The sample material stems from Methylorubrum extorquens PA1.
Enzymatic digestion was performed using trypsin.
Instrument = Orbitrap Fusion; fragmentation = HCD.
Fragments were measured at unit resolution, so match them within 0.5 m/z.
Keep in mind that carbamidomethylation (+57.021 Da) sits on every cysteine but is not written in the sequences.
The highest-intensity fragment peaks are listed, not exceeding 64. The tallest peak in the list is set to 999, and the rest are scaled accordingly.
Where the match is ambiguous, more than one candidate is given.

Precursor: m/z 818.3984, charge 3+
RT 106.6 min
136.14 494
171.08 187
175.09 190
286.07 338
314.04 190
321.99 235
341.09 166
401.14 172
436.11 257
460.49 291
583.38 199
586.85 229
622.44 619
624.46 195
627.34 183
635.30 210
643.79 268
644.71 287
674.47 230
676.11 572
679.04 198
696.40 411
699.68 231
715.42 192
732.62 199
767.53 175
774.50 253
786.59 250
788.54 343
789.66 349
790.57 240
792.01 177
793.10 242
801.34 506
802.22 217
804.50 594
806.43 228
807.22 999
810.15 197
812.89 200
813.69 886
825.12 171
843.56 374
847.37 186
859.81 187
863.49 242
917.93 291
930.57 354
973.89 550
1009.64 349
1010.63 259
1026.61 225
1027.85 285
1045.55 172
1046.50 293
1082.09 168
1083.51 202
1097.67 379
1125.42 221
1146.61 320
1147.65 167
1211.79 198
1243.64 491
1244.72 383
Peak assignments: 175.09: y1 +R, 583.38: y4 +NFF, 696.40: y5 +L, 843.56: y6 +F, 930.57: y7 +S, 1045.55: y8 +D, 1146.61: y9 +T, 1243.64: y10 +P, 622.44: y10++, 679.04: y11++ +L, 635.30: b8, 863.49: b10 +VE, 1026.61: b11 +Y, 1097.67: b12 +A, 136.14: immonium Y, 1147.65: y9 iso1, 1244.72: y10 iso1
Top hit: TGYAAGGGVEYALPTDSFLNFFR
Chance of being right: 99%
Other candidates: n/a
Mass error: +1.4 ppm
Bond coverage: 12 of 22
Species: Methylorubrum extorquens
Neutral mass: 2452.173 Da
Order not shown by the fragments: T1-G8, V9-E10, N20-F22